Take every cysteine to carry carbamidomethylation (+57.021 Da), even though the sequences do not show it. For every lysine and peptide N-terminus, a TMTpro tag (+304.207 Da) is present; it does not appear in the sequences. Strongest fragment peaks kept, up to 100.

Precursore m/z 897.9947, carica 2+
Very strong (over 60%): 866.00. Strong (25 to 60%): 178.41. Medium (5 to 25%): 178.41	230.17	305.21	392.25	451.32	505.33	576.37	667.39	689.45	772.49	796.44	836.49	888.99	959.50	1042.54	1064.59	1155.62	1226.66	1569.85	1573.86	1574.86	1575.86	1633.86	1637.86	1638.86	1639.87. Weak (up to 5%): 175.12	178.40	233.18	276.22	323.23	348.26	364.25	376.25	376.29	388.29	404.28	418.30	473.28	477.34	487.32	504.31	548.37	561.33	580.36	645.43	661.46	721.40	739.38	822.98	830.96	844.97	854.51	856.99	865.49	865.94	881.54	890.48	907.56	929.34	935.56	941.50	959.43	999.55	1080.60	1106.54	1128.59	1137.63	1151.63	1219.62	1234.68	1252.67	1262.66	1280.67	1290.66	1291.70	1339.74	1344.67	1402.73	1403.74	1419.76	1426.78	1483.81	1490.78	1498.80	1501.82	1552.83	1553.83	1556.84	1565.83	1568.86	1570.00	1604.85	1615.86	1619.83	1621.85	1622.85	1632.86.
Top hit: SLALM(ox)YESEK (firm, 99%)
Formula: C67[13C]14H133N13[15N]4O25S
Calculated mass: 1793.9730 Da
Error: +1.0 ppm
Intensity explained: 52%
Backbone bonds with an ion: 9 of 9
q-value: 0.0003
Source protein: Synaptosomal-associated protein 29 (SNAP29, O95721)
Protein positions: 63-72
Neutral mass: 1793.975 Da
Residues the ladder does not order: none
Ions assigned:
305.21 tag ion
364.25 a1+
392.25 b1+
451.32 y1+
477.34 a2+
487.32 b2-H2O+
505.33 b2+
548.37 a3+
576.37 b3+
580.36 y2+
661.46 a4+
667.39 y3+
689.45 b4+
772.49 b5-CH4SO+
796.44 y4+
836.49 b5+
866.00 p-CH4SO++
888.99 p-H2O++
935.56 b6-CH4SO+
959.50 y5+
999.55 b6+
1042.54 y6-CH4SO+
1064.59 b7-CH4SO+
1106.54 y6+
1128.59 b7+
1151.63 b8-CH4SO+
1155.62 y7-CH4SO+
1219.62 y7+
1226.66 y8-CH4SO+
1280.67 b9-CH4SO+
1290.66 y8+
1339.74 y9-CH4SO+
1344.67 b9+
1403.74 y9+
Probable co-eluting peptide: AQGPGPEPTLGPLTR (2+, m/z 898.01): y1+ 175.12, b2+ 504.31, b3+ 561.33, y8+ 854.51, b7+ 941.50, y10+ 1080.60, y11+ 1137.63, y12+ 1234.68, y13+ 1291.70, y14+ 1419.76

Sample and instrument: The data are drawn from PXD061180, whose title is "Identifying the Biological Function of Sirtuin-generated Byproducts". Species: Homo sapiens. The sample: strain: HCT116; material: cell lysate; extract: soluble fraction after 48-58 °C heat gradient; multiplexed treatments: water control, O-acetyl-ADP-ribose, ADP-ribose, nicotinamide, NAD, AMP (1 mM each). Peptides were produced with trypsin as the protease. The spectra come from Orbitrap Fusion Lumos, and fragmentation was by HCD.